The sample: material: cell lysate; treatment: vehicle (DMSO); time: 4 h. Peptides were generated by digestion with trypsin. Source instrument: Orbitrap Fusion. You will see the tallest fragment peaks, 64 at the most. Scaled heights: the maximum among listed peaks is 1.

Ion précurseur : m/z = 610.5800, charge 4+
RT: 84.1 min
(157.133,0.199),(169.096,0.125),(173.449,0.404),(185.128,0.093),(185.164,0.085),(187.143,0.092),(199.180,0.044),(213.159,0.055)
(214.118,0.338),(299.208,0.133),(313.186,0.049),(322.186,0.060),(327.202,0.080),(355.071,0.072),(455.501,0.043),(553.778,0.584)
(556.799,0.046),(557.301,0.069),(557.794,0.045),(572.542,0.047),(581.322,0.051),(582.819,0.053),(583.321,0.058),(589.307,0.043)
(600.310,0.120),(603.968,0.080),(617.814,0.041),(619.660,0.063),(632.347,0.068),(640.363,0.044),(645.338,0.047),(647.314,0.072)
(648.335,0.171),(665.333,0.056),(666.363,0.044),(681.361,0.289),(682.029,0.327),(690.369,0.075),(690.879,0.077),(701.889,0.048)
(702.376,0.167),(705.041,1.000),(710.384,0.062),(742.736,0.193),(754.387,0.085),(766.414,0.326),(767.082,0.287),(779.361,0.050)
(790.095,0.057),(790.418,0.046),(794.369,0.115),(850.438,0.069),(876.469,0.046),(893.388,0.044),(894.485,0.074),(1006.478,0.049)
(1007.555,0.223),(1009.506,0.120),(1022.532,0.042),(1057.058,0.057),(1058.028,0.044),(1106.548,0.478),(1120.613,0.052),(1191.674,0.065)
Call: AAAIAVSRPGAAPSIPSKEEVDRF (very high, 99%)
Formula: C107H175N31O34 | Precursor mass error: -0.4 ppm | Share of listed intensity explained: 57% | Backbone bonds with an ion: 12 of 23 | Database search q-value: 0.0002 | Source protein: Ribokinase (rbsK, A0ABV1D6T0) | Residues: 271-294 | Organism: Enterocloster hominis | Measured neutral mass: 2438.291 Da
Assignments:
322.186,y_2
665.333,y_5
794.369,y_6
1009.506,y_8
1106.548,y_9
553.778,y_9++
850.438,y_16++
648.335,y_18+++
681.361,y_19+++
1057.058,y_20++
705.041,y_20+++
742.736,y_21+++
557.301,y_21++++
766.414,y_22+++
790.095,y_23+++
214.118,b_3
327.202,b_4
647.314,y_5-H2O
299.208,a_4
157.133,int. AI-CO
169.096,int. AP
185.128,int. AI
313.186,int. PSK